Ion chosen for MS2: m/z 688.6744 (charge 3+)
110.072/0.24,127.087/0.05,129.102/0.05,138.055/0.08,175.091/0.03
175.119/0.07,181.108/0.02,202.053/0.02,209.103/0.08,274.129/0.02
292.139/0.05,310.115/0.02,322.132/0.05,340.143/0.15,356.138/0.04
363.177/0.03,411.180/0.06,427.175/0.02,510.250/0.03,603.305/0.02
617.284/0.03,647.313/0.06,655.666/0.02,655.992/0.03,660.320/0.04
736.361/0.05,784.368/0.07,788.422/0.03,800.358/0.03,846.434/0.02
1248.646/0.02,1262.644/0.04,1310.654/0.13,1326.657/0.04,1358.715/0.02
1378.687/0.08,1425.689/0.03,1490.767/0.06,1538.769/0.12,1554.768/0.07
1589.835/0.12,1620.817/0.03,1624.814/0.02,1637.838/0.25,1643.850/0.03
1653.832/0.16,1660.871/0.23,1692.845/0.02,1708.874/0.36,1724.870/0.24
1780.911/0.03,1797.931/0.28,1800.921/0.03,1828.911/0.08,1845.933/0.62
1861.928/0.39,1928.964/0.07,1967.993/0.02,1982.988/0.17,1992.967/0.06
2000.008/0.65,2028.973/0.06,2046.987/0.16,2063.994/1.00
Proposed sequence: AM[Oxidation]HAVIDRQKNHGMHFR, probability 0.55 or AMHAVIDRQKNHGM[Oxidation]HFR, probability 0.40
Precursor neutral mass: 2063.001 Da
Labelled peaks for the leading candidate:
2063.994,prec
1845.933,y15
1708.874,y14
1637.838,y13
110.072,imm(H)
1310.654,y10
1538.769,y12
1828.911,y15-17
784.368,y6
175.119,y1
1928.964,y16-64
1992.967,y16
647.313,y5
292.139,b3-64
1262.644,b11-18
356.138,b3
1425.689,y11
1620.817,y13-17
363.177,b4-64
427.175,b4
846.434,y14-17^2

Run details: The biological source of the sample is Brachypodium distachyon. The sample: material: leaf; health: healthy; extract: co-immunoprecipitation eluate, in-gel trypsin digest. The peptides come from proteins digested with trypsin. These spectra were measured on Q Exactive HF. Processing: isotope clusters collapsed and converted to charge 1; other peaks left as measured.